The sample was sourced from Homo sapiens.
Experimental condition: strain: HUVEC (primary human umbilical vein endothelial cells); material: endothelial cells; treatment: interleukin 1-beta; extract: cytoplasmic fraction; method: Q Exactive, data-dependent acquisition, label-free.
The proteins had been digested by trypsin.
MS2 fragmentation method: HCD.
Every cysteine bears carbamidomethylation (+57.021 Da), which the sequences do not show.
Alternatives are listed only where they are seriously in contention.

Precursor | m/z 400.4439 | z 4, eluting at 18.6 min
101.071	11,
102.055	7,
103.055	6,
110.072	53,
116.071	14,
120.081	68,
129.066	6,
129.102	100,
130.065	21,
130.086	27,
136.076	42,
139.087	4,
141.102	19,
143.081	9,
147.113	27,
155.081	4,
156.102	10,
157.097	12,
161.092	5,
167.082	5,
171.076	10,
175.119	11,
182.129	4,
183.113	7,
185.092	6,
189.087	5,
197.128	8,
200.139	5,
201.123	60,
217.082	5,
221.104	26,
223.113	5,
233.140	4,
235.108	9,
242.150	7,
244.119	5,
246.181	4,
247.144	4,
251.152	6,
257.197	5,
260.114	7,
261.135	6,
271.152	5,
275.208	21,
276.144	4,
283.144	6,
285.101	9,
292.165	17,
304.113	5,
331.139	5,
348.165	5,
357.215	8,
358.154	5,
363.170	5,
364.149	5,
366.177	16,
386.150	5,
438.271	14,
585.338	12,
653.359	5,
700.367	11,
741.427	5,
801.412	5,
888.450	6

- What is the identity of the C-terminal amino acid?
  Lysine, K.

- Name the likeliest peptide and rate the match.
    DIHM(+15.99)TPSTDFYKK (high, 99%)

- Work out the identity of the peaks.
  110.072 [Imm-H] | 120.081 [Imm-F] | 129.102 [y1-H2O] | 130.086 [y1-NH3] | 136.076 [Imm-Y] | 147.113 [y1] | 157.097 [PS-CO internal] | 161.092 [ST-CO internal] | 167.082 [PS-H2O internal] | 171.076 [ST-H2O internal] | 185.092 [PS internal] | 189.087 [ST internal] | 201.123 [a2] | 217.082 [TD internal] | 251.152 [IH internal] | 257.197 [y2-H2O] | 275.208 [y2] | 285.101 [HM(+15.99) internal] | 292.165 [YK internal] | 304.113 [STD internal] | 348.165 [b3-H2O] | 364.149 [TDF internal] | 366.177 [b3] | 386.150 [HM(+15.99)T internal] | 438.271 [y3] | 585.338 [y4] | 700.367 [y5] | 801.412 [y6] | 888.450 [y7]

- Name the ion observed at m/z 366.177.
  You are looking at b3 at m/z 366.177, which corresponds to the first 3 residues (DIH), charge 1+.

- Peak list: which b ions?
  b3.

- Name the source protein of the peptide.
  Protein transport protein Sec24A (SEC24A, O95486), residues 663 to 675.

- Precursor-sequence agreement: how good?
  From the calculated m/z, 400.4434, an error of +1.2 ppm follows.